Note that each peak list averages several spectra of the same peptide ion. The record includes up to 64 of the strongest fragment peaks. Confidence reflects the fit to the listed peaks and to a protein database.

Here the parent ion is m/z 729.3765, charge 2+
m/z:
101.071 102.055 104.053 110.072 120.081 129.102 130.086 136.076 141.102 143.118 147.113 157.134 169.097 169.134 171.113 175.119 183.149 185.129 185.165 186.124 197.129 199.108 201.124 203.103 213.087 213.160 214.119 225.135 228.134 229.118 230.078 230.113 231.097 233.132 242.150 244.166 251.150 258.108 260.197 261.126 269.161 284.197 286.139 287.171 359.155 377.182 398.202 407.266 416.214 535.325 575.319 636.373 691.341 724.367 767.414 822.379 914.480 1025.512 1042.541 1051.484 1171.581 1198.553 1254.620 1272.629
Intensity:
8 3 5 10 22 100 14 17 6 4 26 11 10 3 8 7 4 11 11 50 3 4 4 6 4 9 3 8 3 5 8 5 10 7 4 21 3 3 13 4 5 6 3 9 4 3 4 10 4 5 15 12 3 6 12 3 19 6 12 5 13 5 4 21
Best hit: GKTEQFMTQFLK
Match confidence: 0.99
Modifications: none
Theoretical neutral mass: 1456.7384 Da
Protein: Thiosulfate-binding protein (cysP, P16700)
Protein's organism: Escherichia coli
Residues the ladder does not order: G1-K2
What each peak is: 129.102: y_1-H2O; 186.124: b_2; 147.113: y_1; 120.081: F immonium; 1272.629: y_10; 914.480: y_7; 130.086: y_1-NH3; 260.197: y_2; 1171.581: y_9; 767.414: y_6; 636.373: y_5; 1042.541: y_8; 407.266: y_3; 169.097: b_2-NH3; 231.097: int(TE); 287.171: b_3; 101.071: Q immonium; 1025.512: y_8-NH3; 203.103: int(TE-CO); 269.161: b_3-H2O; 1051.484: b_9; 535.325: y_4; 1198.553: b_10; 230.113: int(TQ); 104.053: M immonium; 416.214: b_4; 398.202: b_4-H2O; 213.087: int(TE-H2O); 359.155: int(TEQ); 1254.620: y_10-H2O; 102.055: E immonium; 822.379: b_7; 258.108: int(EQ); 377.182: int(TQF); 691.341: b_6

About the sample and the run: organism=Escherichia coli. The fragmentation method was HCD.